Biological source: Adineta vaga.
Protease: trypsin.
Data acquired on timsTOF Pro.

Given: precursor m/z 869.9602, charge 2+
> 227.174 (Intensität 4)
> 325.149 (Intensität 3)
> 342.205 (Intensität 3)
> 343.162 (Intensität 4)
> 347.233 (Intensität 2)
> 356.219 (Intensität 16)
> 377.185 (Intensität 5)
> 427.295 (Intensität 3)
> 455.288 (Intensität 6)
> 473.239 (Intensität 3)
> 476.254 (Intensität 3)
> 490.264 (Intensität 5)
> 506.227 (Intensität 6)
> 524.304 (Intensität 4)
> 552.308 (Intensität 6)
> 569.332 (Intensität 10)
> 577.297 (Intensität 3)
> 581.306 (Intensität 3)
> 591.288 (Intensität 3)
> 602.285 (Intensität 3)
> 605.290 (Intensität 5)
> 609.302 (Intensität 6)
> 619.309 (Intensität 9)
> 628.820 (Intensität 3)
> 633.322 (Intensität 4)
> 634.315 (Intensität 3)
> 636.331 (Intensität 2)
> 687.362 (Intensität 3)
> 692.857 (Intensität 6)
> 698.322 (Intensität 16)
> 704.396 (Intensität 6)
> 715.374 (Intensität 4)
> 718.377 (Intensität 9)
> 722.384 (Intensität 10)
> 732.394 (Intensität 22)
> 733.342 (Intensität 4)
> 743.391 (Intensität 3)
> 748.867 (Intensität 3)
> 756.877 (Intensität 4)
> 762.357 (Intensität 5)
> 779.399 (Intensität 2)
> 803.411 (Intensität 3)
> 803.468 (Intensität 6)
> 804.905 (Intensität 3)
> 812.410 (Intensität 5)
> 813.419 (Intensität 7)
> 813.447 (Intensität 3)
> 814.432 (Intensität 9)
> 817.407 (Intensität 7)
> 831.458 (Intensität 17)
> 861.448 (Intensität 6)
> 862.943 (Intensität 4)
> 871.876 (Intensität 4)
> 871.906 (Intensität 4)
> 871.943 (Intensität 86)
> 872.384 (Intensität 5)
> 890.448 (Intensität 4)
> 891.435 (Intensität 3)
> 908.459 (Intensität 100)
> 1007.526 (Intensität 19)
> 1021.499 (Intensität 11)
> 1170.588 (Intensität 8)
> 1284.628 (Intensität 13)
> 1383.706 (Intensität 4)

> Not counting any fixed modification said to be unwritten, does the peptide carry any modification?
No reportable modification.

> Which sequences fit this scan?
IIEVNYVPIGNENHK [99%]

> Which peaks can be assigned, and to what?
y6 698.32
y8 +PI 908.46
y9 +V 1007.53
y10 +Y 1170.59
y11 +N 1284.63
y12 +V 1383.71
y13++ +E 756.88
y14++ +I 813.42
b2 +II 227.17
b3 +E 356.22
b4 +V 455.29
b5 +N 569.33
b6 +Y 732.39
b7 +V 831.46
y8-H2O 890.45
y8-NH3 891.44
y11-NH3++ 634.32
y14-NH3++ 804.91
b5-NH3 552.31
b6-NH3 715.37
b7-H2O 813.45
b7-NH3 814.43
a4 427.30
a6 704.40
a7 803.47
p-NH3++ 861.45
internal-EVN-H2O 325.15
internal-IEV 342.21
internal-EVN 343.16
internal-VNY 377.19
internal-VNYV 476.25
internal-EVNY 506.23

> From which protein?
PDZ domain-containing protein (IZO911_LOCUS4899, A0A813QAD6, Adineta steineri), residues 62 to 76 (other genes whose proteins hold it: 3).

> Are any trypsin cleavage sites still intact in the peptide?
Missed sites: 0.

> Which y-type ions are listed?
y6, y8, y9, y10, y11, y12, y13 and y14.